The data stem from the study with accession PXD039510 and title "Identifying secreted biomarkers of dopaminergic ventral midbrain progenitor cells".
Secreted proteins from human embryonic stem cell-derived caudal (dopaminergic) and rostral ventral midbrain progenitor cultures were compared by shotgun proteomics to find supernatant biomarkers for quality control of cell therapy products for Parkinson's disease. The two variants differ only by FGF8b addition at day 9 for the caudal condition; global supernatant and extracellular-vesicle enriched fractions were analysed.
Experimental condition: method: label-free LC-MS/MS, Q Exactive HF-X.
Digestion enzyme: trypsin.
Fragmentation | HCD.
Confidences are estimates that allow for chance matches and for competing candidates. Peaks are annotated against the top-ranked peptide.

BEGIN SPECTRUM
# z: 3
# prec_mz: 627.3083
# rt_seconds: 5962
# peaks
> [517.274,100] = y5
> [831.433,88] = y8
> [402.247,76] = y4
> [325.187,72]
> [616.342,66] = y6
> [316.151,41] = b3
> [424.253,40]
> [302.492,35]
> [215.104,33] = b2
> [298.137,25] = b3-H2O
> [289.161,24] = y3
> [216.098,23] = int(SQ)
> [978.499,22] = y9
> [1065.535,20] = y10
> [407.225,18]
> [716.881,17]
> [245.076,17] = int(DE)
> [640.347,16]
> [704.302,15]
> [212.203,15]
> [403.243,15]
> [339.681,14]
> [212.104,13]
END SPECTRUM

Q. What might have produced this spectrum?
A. VDTIAADESFSQVDLGGR, 99%

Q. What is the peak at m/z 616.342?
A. The ion y6 gives the peak at m/z 616.342; it corresponds to the last 6 residues (VDLGGR), charge 1+.

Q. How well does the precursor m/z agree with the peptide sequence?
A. That is an error of +3.8 ppm, since the calculated m/z is 627.3059.

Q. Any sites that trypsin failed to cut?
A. The peptide contains none.